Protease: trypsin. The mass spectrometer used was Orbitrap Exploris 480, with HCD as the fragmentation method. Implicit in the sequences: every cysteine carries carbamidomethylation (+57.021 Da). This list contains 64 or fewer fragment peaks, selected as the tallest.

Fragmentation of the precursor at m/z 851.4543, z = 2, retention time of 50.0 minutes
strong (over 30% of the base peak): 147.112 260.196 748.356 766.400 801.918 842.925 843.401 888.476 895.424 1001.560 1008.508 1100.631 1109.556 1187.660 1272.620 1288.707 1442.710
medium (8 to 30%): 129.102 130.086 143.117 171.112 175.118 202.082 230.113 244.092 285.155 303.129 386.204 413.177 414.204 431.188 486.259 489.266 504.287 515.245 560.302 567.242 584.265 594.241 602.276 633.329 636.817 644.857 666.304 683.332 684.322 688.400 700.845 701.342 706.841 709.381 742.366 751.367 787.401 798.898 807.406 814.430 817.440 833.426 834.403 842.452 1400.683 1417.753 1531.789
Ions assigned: 147.112 [y1]; 260.196 [y2]; 489.266 [y4]; 560.302 [y5]; 688.400 [y6]; 817.440 [y7]; 888.476 [y8]; 1001.560 [y9]; 1100.631 [y10]; 1187.660 [y11]; 1288.707 [y12]; 644.857 [y12^2]; 1417.753 [y13]; 709.381 [y13^2]; 1531.789 [y14]; 766.400 [y14^2]; 801.918 [y15^2]; 171.112 [b2]; 285.155 [b3]; 515.245 [b5]; 602.276 [b6]; 701.342 [b7]; 814.430 [b8]; 1442.710 [b14]; 129.102 [y1-H2O]; 130.086 [y1-NH3]; 584.265 [b6-H2O]; 683.332 [b7-H2O]; 684.322 [b7-NH3]; 143.117 [a2]; 842.452 [prec-H2O^2]; 244.092 [int NE]
Match: VANETSVIAEKANDIK - 99%
Calculated monoisotopic mass: 1700.8945 Da; Share of listed intensity explained: 53%; Cleavages seen: 14 of 15; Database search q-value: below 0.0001; Protein match: YtxH domain-containing protein (DW712_04500, A0A139KM07); Organism: Bacteroides intestinalis; Neutral mass: 1700.894 Da; Stretches of unproven order: N13-D14
Probably mixed in: SNTQYTLFDESKNR (2+, m/z 851.90): 175.118 [y1]; 202.082 [b2]; 303.129 [b3]; 431.188 [b4]; 504.287 [y4]; 633.329 [y5]; 748.356 [y6]; 895.424 [y7]; 1008.508 [y8]; 1109.556 [y9]; 1272.620 [y10]; 1400.683 [y11]